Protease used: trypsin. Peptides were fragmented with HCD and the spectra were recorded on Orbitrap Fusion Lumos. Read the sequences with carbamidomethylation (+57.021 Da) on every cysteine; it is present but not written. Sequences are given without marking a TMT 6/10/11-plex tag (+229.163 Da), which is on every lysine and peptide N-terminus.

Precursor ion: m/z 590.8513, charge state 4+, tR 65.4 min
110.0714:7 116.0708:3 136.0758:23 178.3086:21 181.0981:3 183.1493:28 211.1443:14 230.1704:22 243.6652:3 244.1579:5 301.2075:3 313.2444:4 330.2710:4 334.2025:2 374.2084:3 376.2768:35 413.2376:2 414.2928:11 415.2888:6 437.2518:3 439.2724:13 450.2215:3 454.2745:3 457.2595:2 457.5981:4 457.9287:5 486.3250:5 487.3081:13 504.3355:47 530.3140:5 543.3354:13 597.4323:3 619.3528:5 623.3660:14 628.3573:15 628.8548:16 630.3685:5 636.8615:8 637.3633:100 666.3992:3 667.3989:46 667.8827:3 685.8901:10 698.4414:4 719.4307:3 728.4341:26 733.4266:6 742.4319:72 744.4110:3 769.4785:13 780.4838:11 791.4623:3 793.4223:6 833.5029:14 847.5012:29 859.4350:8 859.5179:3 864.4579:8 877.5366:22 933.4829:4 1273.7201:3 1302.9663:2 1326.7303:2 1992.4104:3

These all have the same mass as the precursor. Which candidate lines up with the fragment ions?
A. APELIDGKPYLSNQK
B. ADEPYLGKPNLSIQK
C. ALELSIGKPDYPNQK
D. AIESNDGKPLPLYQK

AIESNDGKPLPLYQK (D). Matched b and y fragment ions: 3 for A, 3 for B, 5 for C and 18 for D.

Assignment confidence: 99%
Peak labels: imm. Y 136.0758; internal-PL-CO 183.1493; internal-PL 211.1443; whole tag 230.1704; y2-NH3^2 244.1579; b1 301.2075; y3^2 334.2025; internal-PLY 374.2084; y1 376.2768; b2 414.2928; internal-GK 415.2888; y5^2 439.2724; y2-H2O 486.3250; y2-NH3 487.3081; y2 504.3355; internal-DGK 530.3140; b3 543.3354; b8-H2O^2 628.3573; b8-NH3^2 628.8548; b4 630.3685; b8^2 637.3633; y3 667.3989; b9^2 685.8901; b10-H2O^2 733.4266; b10^2 742.4319; b5 744.4110; y4 780.4838; b12^2 847.5012; b6 859.4350; y5 877.5366; b8 1273.7201